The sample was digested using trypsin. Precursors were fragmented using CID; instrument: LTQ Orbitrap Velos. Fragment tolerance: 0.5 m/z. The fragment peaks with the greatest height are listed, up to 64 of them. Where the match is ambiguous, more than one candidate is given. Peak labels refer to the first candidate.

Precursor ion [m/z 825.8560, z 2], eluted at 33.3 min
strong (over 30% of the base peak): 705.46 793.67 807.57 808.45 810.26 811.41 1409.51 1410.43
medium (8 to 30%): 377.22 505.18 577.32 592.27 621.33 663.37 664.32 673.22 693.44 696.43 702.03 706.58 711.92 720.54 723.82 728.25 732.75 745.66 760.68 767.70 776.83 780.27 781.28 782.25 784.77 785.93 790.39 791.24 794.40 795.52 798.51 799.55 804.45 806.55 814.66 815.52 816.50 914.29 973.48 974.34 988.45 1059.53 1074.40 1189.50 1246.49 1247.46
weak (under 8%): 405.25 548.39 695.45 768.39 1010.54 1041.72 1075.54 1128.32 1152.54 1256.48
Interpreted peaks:
* 377.22 = a3 or y3
* 405.25 = b3
* 505.18 = y4
* 577.32 = b5
* 592.27 = y5
* 663.37 = y6
* 705.46 = y12(2+)
* 810.26 = y7
* 973.48 = y8
* 974.34 = y8 13C
* 988.45 = b8
* 1059.53 = b9
* 1074.40 = y9
* 1075.54 = y9 13C
* 1128.32 = b10-H2O
* 1189.50 = y10
* 1246.49 = y11
* 1247.46 = y11 13C
* 1256.48 = b11-H2O
* 1409.51 = y12
* 1410.43 = y12 13C
Candidate peptides:
1. LQYGDTYM[Oxidation]ASQSDR	99%
Modifications: oxidation on M8 | Theoretical neutral mass: 1649.6992 Da | Precursor error: -1.0 ppm | Backbone bonds with an ion: 9 of 13 | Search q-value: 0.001